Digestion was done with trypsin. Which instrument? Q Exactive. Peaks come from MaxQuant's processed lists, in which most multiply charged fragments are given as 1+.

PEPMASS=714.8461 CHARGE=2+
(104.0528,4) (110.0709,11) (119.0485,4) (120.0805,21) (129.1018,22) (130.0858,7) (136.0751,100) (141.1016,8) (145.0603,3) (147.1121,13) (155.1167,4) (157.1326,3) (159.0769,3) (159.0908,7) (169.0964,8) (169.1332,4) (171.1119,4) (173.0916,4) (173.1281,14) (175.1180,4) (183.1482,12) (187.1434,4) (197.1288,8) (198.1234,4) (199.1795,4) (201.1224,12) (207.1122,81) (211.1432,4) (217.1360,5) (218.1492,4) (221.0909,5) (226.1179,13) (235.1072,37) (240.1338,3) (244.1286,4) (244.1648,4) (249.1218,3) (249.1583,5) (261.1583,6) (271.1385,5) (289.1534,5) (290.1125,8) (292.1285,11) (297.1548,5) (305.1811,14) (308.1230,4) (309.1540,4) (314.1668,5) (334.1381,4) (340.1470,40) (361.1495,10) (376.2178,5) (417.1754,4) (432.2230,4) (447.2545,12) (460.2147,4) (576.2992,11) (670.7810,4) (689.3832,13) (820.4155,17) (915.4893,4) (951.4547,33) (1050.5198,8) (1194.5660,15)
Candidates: {"AYGSVMMLEAASAK": "60%", "AYGSVMMIEAASAK": "40%"}
Fragment matches for the first candidate:
104.0528 Imm-M
129.1018 y1-H2O
130.0858 y1-NH3
136.0751 Imm-Y
145.0603 GS internal
147.1121 y1
159.0769 AS internal
201.1224 y2-NH3
207.1122 a2
218.1492 y2
221.0909 YG internal
226.1179 GSV-H2O internal
235.1072 b2
244.1286 GSV internal
290.1125 YGS-H2O internal
292.1285 b3
305.1811 y3
308.1230 YGS internal
361.1495 b4-H2O
376.2178 y4
447.2545 y5
460.2147 b5-H2O
576.2992 y6
689.3832 y7
820.4155 y8
951.4547 y9
1050.5198 y10